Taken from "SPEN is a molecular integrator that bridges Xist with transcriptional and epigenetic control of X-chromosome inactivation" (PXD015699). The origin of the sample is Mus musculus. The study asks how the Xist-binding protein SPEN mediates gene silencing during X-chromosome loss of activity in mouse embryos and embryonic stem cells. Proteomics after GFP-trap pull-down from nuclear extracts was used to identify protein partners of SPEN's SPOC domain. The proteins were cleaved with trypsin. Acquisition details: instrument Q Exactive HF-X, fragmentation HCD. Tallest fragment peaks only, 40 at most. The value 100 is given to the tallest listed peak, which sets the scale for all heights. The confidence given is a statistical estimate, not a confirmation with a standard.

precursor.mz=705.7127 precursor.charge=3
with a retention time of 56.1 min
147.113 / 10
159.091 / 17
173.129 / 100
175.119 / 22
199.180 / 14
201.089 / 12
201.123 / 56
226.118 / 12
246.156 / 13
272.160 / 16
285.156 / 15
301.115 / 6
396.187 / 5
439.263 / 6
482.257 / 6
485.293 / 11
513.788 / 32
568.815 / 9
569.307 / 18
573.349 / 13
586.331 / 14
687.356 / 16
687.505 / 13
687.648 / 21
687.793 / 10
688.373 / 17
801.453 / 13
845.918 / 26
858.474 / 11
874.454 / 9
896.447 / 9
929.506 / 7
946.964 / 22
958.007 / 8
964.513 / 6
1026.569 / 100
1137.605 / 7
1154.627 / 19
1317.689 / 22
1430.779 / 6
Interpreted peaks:
175.119	y1
246.156	y2
573.349	y5
688.373	y6
801.453	y7
1026.569	y9
513.788	y9²⁺
1154.627	y10
1317.689	y11
1430.779	y12
958.007	y17²⁺
201.123	b2
272.160	b3
1137.605	y10-NH3
568.815	y10-H2O²⁺
569.307	y10-NH3²⁺
173.129	a2
201.089	internal-AE
226.118	internal-QP
285.156	internal-GNL
301.115	internal-EGN
Sequences that fit:
#1 SLAEGNLLYQPQLDAQKAR (confidence 0.99)
Mods: none
Precursor error: +2.0 ppm
Backbone bonds with an ion: 11 of 18
Protein: Vacuolar protein sorting-associated protein 37B (Vps37b, Q8R0J7)
Residues: 54-72
Organism: Mus musculus
Order taken from the database: S1-L2, E4-L7, P11-Q12, A15-K17